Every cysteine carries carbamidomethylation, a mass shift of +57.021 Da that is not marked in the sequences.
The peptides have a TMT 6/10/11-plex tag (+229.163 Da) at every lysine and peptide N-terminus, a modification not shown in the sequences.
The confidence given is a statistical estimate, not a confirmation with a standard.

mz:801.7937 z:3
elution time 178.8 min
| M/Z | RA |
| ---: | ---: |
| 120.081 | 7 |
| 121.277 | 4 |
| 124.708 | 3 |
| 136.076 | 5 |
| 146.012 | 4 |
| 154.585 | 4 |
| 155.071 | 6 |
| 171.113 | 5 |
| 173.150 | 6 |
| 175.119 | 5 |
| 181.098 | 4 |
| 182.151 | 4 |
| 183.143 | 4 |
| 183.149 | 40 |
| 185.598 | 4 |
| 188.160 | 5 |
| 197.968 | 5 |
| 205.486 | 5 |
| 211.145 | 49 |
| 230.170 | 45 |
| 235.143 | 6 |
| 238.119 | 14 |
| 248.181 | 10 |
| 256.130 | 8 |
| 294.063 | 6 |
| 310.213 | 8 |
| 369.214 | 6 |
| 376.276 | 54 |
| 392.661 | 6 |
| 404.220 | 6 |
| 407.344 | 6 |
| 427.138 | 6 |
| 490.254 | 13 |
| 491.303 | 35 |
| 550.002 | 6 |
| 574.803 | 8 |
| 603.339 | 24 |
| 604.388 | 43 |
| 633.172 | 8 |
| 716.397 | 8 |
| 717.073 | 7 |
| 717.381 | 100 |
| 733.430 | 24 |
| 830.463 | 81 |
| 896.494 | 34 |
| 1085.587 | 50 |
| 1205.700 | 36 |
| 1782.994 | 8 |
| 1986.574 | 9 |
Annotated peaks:
376.28	y1 +K
491.30	y2 +D
604.39	y3 +L
733.43	y4 +E
896.49	y5 +Y
1205.70	y8 +PIV
490.25	b2 +ME
603.34	b3 +L
717.38	b4 +N
830.46	b5 +L
1085.59	b8 +PTG
716.40	y4-NH3
171.11	internal-GI
183.15	internal-LP-CO
211.15	internal-LP
238.12	internal-PTG-H2O
256.13	internal-PTG
310.21	internal-PIV
369.21	internal-LPTG
136.08	immonium Y
230.17	tag ion
Interpretation: MELNLPTGIPIVYELDK, probability 99%
Mods: only the fixed ones
Chemical formula: C105[13C]8H185N21[15N]2O31S
Theoretical neutral mass: 2402.3537 Da
Precursor error: +2.3 ppm
Backbone bonds with an ion: 11 of 16
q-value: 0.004
Peptide ends: one end was not made by the enzyme
Order not fixed by the main ion series: M1-E2, P6-G8, P10-V12

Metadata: Sample species: Homo sapiens. Experimental condition: material: lung tissue; clinical group: never-smoker lung adenocarcinoma without EGFR or ALK alteration; extract: tryptic peptides, high-pH reversed-phase fraction, global proteome; fraction: 8. Proteins were digested with trypsin. Mass spectrometer: Q Exactive. Fragmentation method: HCD.